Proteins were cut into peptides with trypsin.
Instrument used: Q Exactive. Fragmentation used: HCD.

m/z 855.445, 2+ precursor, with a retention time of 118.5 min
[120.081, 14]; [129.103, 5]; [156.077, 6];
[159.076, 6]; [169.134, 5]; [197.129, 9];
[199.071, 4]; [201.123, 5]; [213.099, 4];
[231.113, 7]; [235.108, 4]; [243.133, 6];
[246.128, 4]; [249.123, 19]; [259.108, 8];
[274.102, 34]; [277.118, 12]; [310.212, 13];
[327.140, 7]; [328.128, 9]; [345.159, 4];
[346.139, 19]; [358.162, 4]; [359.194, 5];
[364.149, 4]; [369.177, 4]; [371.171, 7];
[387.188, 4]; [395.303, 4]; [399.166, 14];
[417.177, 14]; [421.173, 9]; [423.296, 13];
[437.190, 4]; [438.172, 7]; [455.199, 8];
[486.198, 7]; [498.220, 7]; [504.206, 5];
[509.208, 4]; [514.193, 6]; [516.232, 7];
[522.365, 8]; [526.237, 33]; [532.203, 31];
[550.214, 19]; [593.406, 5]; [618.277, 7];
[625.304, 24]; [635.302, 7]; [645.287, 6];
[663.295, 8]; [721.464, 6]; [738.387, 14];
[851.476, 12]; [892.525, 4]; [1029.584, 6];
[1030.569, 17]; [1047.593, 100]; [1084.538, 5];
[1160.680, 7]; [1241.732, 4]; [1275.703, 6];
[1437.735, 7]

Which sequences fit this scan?
EFSADIPVLIVAQNGH, probability 99%

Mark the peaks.
y10	1047.59
internal SAD	274.10
y5	526.24
b5-18	532.20
y6	625.30
a2	249.12
b3-18	346.14
b5	550.21
y10-17	1030.57
imm(F)	120.08
y7	738.39
b4-18	417.18
internal IPVL	423.30
internal IPV	310.21
b2	277.12
y8	851.48
internal FSAD	421.17
internal PV	197.13
b2-18	259.11
b6	663.30
y4	455.20
internal PVLIV	522.37
y3	327.14
y4-17	438.17
y11	1160.68
a6	635.30
b6-18	645.29
internal SA	159.08
y1	156.08
y12	1275.70
internal PV-28	169.13
internal SADI	387.19
y2	213.10
internal FS	235.11
b3	364.15
y4-18	437.19
y5-17	509.21

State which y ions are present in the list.
y1, y2, y3, y4, y5, y6, y7, y8, y10, y11 and y12.

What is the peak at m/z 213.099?
You are looking at y2 at m/z 213.099, which corresponds to the last 2 residues (GH), charge 1+.

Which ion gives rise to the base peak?
m/z 1047.593 is identified as y10, representing the last 10 residues (PVLIVAQNGH), charge 1+.